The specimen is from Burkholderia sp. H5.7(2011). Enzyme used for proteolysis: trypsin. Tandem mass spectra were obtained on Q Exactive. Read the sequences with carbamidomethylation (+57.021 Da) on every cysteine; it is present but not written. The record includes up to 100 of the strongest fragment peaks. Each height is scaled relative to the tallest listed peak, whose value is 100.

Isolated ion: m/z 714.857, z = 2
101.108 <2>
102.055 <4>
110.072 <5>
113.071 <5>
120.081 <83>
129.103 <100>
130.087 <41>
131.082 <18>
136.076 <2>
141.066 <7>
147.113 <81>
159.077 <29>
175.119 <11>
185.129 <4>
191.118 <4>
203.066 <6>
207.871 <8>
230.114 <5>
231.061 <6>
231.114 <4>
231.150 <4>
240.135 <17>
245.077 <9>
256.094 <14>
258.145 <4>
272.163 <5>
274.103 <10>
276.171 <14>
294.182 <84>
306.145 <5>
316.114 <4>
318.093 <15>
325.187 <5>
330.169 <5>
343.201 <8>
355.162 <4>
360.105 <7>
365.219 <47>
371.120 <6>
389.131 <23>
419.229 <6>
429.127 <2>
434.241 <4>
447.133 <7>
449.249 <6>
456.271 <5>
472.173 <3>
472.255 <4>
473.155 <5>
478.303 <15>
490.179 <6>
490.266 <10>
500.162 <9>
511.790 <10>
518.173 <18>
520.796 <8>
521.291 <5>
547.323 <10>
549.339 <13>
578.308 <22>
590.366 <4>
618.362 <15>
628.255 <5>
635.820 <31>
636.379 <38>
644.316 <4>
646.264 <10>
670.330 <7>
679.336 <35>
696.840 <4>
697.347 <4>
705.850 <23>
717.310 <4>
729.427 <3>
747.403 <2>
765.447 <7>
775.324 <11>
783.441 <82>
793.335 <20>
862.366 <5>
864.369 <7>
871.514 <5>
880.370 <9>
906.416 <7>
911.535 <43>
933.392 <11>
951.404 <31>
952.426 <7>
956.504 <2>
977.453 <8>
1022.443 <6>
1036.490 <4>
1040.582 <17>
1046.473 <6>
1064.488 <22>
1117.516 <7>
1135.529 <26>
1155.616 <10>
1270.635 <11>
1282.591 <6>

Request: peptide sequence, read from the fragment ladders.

At charge 2+, a precursor m/z of 714.857 gives a neutral mass of 1427.699 Da.

y ions: C-terminus first, starting mass water plus a proton (19.018):
y1 147.113: +128.095 = K
y2 294.182: +147.069 = F
y3 365.219: +71.037 = A
y4 478.303: +113.084 = L/I
y5 549.339: +71.036 = A
y6 636.379: +87.040 = S
y7 783.441: +147.062 = F
y8 911.535: +128.094 = K
y9 1040.582: +129.047 = E
y10 1155.616: +115.034 = D
y11 1270.635: +115.019 = D
Intact peptide (MH+) less the final y ion: 158.07 = a gap that may be A + S, or G + T (this step gives no order)

b series, read from the N-terminus, beginning at a proton (1.007):
b2 159.077: +158.070 = a gap that may be A + S, or G + T (this step gives no order)
b3 274.103: +115.026 = D
b4 389.131: +115.028 = D
b5 518.173: +129.042 = E
b6 646.264: +128.091 = K
b7 793.335: +147.071 = F
b8 880.370: +87.035 = S
b9 951.404: +71.034 = A
b10 1064.488: +113.084 = L/I
b11 1135.529: +71.041 = A
b12 1282.591: +147.062 = F
MH+ less water exceeds the last b ion by 128.11, corresponding to K

From these steps alone: <158.070>DDEKFSALAFK. Mass does not tell L from I, so L stands for either.

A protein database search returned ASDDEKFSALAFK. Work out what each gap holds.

The gap of 158.070 is AS, calculated 158.069.
Whole peptide: calculated 1427.693 Da, measured 1427.699.

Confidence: 0.99
Fragment assignments:
mz,ion
101.11,Imm-K
102.06,Imm-E
120.08,Imm-F
129.10,y1-18
130.09,y1-17
131.08,a2
141.07,b2-18
147.11,y1
159.08,b2
185.13,internal-AL
203.07,internal-SD
231.06,internal-DD
240.14,internal-EK-18
245.08,internal-DE
256.09,b3-18
258.15,internal-EK
272.16,internal-SAL
274.10,b3
276.17,y2-18
294.18,y2
306.15,internal-FSA
318.09,internal-SDD
343.20,internal-SALA
360.11,internal-DDE
365.22,y3
371.12,b4-18
389.13,b4
419.23,internal-FSAL
434.24,internal-KFSA
447.13,internal-SDDE
456.27,y8^2+
478.30,y4
490.18,a5
500.16,b5-18
511.79,y9-18^2+
518.17,b5
520.80,y9^2+
549.34,y5
578.31,y10^2+
618.36,y6-18
628.26,b6-18
635.82,y11^2+
636.38,y6
646.26,b6
670.33,y12-18^2+
679.34,y12^2+
705.85,p-18^2+
775.32,b7-18
783.44,y7
793.34,b7
862.37,b8-18
880.37,b8
911.54,y8
933.39,b9-18
951.40,b9
1036.49,a10
1040.58,y9
1046.47,b10-18
1064.49,b10
1117.52,b11-18
1135.53,b11
1155.62,y10
1270.64,y11
1282.59,b12